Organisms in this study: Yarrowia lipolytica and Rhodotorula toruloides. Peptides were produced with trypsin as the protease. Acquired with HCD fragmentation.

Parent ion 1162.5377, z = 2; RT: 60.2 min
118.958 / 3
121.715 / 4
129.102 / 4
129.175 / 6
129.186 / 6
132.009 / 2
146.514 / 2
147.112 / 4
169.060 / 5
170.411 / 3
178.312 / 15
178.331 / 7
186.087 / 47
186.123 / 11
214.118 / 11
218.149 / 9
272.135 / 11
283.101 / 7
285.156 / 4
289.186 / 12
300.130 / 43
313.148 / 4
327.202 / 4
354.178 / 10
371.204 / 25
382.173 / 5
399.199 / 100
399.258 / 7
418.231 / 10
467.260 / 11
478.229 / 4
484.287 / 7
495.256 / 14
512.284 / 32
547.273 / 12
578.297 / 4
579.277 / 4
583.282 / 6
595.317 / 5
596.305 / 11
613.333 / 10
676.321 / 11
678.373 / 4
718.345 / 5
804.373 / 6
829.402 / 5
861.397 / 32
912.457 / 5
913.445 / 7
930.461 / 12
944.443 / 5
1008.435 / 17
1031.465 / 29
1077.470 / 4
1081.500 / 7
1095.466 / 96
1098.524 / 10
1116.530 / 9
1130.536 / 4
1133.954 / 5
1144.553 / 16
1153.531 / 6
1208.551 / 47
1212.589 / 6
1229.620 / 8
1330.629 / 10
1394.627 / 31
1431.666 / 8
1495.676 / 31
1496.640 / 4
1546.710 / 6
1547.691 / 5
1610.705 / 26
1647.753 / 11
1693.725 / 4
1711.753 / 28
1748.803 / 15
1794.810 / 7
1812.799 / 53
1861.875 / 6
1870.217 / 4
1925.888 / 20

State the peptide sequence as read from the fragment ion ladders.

The precursor's neutral mass is 2323.061 Da, given m/z 1162.5377 and charge 2+.

y series, reading in from the C-terminus, initial value water plus a proton (19.018):
y1 147.112: +128.094 = K
y2 218.149: +71.037 = A
y3 289.186: +71.037 = A
y4 418.231: +129.045 = E
y5 547.273: +129.042 = E
y6 676.321: +129.048 = E
y7 804.373: +128.052 = Q
y8 861.397: +57.024 = G
y9 1008.435: +147.038 = M(+15.99)
y10 1095.466: +87.031 = S
y11 1208.551: +113.085 = L/I
y12 1394.627: +186.076 = W
y13 1495.676: +101.049 = T
y14 1610.705: +115.029 = D
y15 1711.753: +101.048 = T
y16 1812.799: +101.046 = T
y17 1925.888: +113.089 = L/I
MH+ - last y ion: 398.18 = a stretch of undetermined residues

b-ion series, N-terminus onward, starting at 1.007 (a proton):
b2 186.087: +185.080 = tentatively A + N, or G + Q, order unknown
b3 300.130: +114.043 = N
b4 399.199: +99.069 = V
b5 512.284: +113.085 = L/I
b6 613.333: +101.049 = T
b8 829.402: +216.069 = tentatively D + T, or E + S, order unknown
b9 930.461: +101.059 = T
b10 1116.530: +186.069 = W
b11 1229.620: +113.090 = L/I

Result: [gap 185.080]NVLTTDTWLSM[Oxidation]GQEEEAAK, incomplete where a mass is shown. L stands for leucine or isoleucine, which have the same mass.

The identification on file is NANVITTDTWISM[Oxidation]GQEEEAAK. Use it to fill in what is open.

Gap 185.080 -> NA (185.080)
Whole peptide: calculated 2323.064 Da, measured 2323.061.

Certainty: 99%
Matched peaks:
m/z 399.199: b4
m/z 1095.466: y10
m/z 1812.799: y16
m/z 186.087: b2
m/z 1208.551: y11
m/z 300.130: b3
m/z 512.284: b5
m/z 861.397: y8
m/z 1495.676: y13
m/z 1394.627: y12
m/z 1031.465: y10-CH4SO
m/z 1711.753: y15
m/z 1610.705: y14
m/z 371.204: a4
m/z 1925.888: y17
m/z 1008.435: y9
m/z 1144.553: y11-CH4SO
m/z 1748.803: y16-CH4SO
m/z 495.256: b5-NH3
m/z 547.273: y5
m/z 289.186: y3
m/z 930.461: b9
m/z 596.305: b6-NH3
m/z 214.118: internal-NV
m/z 186.123: internal-NV-CO
m/z 676.321: y6
m/z 272.135: a3
m/z 1647.753: y15-CH4SO
m/z 1330.629: y12-CH4SO
m/z 613.333: b6
m/z 418.231: y4
m/z 1098.524: b10-H2O
m/z 218.149: y2
m/z 1116.530: b10
m/z 1229.620: b11
m/z 1794.810: y16-H2O
m/z 484.287: a5
m/z 283.101: b3-NH3
m/z 804.373: y7
m/z 1212.589: b11-NH3
m/z 1861.875: y17-CH4SO
m/z 1546.710: y14-CH4SO
m/z 1153.531: precursor-H2O^2
m/z 169.060: b2-NH3
m/z 382.173: b4-NH3
m/z 829.402: b8
m/z 595.317: b6-H2O
m/z 1693.725: y15-H2O
m/z 1130.536: precursor-CH4SO^2
m/z 327.202: internal-NVI
m/z 129.102: y1-H2O
m/z 285.156: internal-ANV
m/z 147.112: y1